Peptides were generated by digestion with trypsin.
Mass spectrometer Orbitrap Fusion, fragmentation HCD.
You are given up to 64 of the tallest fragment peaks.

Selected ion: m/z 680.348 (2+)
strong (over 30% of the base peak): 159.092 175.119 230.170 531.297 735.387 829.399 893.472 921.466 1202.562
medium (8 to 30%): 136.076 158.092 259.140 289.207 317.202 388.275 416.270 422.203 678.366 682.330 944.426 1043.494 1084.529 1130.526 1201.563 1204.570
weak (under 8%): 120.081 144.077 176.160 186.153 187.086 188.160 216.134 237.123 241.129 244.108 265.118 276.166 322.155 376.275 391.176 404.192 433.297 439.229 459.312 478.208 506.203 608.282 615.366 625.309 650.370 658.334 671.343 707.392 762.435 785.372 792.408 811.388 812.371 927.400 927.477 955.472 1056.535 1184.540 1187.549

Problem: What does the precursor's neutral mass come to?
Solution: Mass (neutral) 1358.681 Da, computed as (m/z − 1.00728) × 2.

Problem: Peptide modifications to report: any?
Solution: Yes. Modification list: a TMT 6/10/11-plex tag on the N-terminus.

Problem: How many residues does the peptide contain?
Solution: Its length is 9 residues.

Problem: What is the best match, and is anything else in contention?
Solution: [+229.1629]-SVDFGWYTR
Chance of being right: 99%
Other possibilities: none

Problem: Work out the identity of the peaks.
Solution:
829.399,y6
531.297,b3
735.387,b5
230.170,whole tag
175.119,y1
159.092,immonium W
921.466,b6
893.472,a6
136.076,immonium Y
317.202,b1
259.140,y2-NH3
678.366,b4
422.203,y3-NH3
944.426,y7
416.270,b2
682.330,y5
289.207,a1
158.092,y1-NH3
388.275,a2
1043.494,y8
1084.529,b7
391.176,internal FGW
276.166,y2
671.343,p-H2O(2+)
265.118,internal YT
439.229,y3
237.123,internal YT-CO
244.108,internal GW
1056.535,a7
120.081,immonium F
625.309,y4
650.370,a4
608.282,y4-NH3
927.400,y7-NH3
812.371,y6-NH3
707.392,a5
811.388,y6-H2O
506.203,internal DFGW

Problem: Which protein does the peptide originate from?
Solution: Ubiquinone biosynthesis protein COQ9, mitochondrial (Coq9, Q8MKN0), residues 242 to 250.

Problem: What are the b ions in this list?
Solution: b1, b2, b3, b4, b5, b6 and b7.